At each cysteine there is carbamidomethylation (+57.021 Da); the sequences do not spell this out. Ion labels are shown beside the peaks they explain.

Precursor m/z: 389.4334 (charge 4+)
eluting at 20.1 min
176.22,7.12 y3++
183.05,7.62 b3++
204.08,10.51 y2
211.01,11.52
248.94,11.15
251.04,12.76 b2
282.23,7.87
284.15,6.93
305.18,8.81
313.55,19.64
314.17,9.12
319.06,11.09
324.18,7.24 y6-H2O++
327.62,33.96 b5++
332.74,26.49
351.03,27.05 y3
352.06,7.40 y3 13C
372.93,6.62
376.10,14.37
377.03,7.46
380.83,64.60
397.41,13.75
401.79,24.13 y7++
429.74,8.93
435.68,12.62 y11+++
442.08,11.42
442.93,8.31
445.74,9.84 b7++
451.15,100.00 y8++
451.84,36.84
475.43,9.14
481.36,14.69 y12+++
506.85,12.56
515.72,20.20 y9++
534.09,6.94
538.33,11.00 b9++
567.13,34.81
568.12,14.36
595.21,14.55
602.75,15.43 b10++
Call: IHNCEVHQGEFGK
Probability correct: 99%
Other contenders: nothing close
Elemental formula: C66H99N21O21S
Calculated monoisotopic mass: 1553.7045 Da
Share of listed intensity explained: 46%
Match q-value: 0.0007
Measured neutral mass: 1553.704 Da
Order taken from the database: Q8-G9, G12-K13

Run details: Enzymatic digestion was performed using trypsin. Fragmentation type: CID. Fragment masses are of low resolution, good to about 0.5 m/z.